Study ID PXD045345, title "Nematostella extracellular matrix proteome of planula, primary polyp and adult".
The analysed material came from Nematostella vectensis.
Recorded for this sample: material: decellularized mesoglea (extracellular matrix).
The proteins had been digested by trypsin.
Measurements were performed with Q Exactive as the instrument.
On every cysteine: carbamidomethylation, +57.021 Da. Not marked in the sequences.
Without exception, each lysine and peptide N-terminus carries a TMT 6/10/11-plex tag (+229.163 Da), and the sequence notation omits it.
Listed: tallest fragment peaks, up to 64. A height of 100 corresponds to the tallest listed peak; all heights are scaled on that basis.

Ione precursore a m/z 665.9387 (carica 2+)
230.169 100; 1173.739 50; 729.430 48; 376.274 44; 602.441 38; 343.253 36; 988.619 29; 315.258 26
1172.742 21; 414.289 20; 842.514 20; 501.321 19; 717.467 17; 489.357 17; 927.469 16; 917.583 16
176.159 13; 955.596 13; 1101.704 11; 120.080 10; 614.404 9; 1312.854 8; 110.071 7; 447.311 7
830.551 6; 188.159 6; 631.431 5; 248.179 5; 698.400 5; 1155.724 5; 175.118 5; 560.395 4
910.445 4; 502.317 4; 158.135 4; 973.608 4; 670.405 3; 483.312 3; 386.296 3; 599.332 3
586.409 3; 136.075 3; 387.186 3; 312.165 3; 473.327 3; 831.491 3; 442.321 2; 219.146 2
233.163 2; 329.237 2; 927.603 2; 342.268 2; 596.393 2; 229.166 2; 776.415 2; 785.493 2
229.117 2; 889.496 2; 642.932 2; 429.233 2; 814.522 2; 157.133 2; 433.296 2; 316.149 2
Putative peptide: IASIDLLK, 0.99
Mods: only the fixed ones | Molecular formula: C56[13C]8H113N11[15N]2O16 | Monoisotopic mass: 1329.8637 Da | Precursor error: -0.7 ppm | Backbone bonds with an ion: 7 of 7 | Order not fixed by the main ion series: none
Peak identities: 229.117 is internal ID; 230.169 is whole tag; 315.258 is a1; 316.149 is internal SID; 343.253 is b1; 376.274 is y1; 386.296 is a2; 387.186 is internal ASID; 414.289 is b2; 429.233 is internal SIDL; 473.327 is a3; 483.312 is b3-H2O; 489.357 is y2; 501.321 is b3; 586.409 is a4; 596.393 is b4-H2O; 602.441 is y3; 614.404 is b4; 717.467 is y4; 729.430 is b5; 814.522 is a6; 830.551 is y5; 842.514 is b6; 917.583 is y6; 927.603 is a7; 955.596 is b7; 988.619 is y7